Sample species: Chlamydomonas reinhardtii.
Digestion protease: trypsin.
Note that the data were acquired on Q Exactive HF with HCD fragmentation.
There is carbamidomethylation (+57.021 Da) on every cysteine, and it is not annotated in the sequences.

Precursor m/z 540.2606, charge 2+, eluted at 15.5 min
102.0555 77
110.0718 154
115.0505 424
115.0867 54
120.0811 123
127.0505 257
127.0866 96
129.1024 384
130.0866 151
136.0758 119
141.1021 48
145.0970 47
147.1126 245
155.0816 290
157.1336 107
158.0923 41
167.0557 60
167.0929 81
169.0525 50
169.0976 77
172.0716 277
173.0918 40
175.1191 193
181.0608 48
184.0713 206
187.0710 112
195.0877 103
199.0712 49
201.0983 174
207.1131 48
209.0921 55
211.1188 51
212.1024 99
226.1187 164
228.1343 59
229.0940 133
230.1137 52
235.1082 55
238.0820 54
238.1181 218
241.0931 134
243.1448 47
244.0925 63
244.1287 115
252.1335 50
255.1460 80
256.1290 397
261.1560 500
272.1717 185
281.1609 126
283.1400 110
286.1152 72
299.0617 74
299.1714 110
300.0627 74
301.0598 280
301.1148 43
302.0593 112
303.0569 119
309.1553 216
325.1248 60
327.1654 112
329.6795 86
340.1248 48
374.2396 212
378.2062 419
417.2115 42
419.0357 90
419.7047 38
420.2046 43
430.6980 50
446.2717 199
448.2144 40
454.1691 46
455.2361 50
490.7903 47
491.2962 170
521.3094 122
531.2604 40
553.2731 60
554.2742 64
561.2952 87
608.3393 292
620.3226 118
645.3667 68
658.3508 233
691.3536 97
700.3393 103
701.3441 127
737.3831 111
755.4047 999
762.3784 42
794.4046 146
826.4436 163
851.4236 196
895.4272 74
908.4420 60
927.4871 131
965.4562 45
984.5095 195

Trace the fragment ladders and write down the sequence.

For the precursor at m/z 540.2606 in charge state 2+, the neutral mass is 1078.507 Da.

For the y series, read from the C-terminus and start from water plus a proton (19.018):
y1 147.1126: +128.0948 = K
y2 261.1560: +114.0434 = N
y3 374.2396: +113.0836 = L/I
y4 521.3094: +147.0698 = F
y5 608.3393: +87.0299 = S
y6 737.3831: +129.0438 = E
y7 794.4046: +57.0215 = G
y8 851.4236: +57.0190 = G
y9 908.4420: +57.0184 = G
End of the y ladder to MH+: 171.07 = perhaps G + N (order unknown)

b ladder from the N-terminus, baseline proton = 1.007:
b? 115.0505: +114.0432 = perhaps N, or G + G
b? 172.0716: +57.0211 = G
b? 229.0940: +57.0224 = G
b? 286.1152: +57.0212 = G

The steps fix [114.0432 Da]GGGGESFLNK, where a mass stands for residues that they leave open. Leu and Ile weigh the same, so both are written L.

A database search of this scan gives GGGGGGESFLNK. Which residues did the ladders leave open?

The gap of 114.0432 is GG, calculated 114.043.
The whole peptide comes to 1078.504 Da, against 1078.507 measured.

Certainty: confident, 99%
Identified fragments: y1 147.1126, y2 261.1560, y3 374.2396, y4 521.3094, y5 608.3393, y6 737.3831, y7 794.4046, y8 851.4236, y9 908.4420, b2 115.0505, b3 172.0716, b4 229.0940, b5 286.1152, y1-H2O 129.1024, y1-NH3 130.0866, y2-H2O 243.1448, y2-NH3 244.1287, y8-H2O^2+ 417.2115, b6-H2O 325.1248, b7-H2O 454.1691, a4 201.0983, precursor-H2O^2+ 531.2604, GGE internal 244.0925, GGGE internal 301.1148, Imm-E 102.0555, Imm-F 120.0811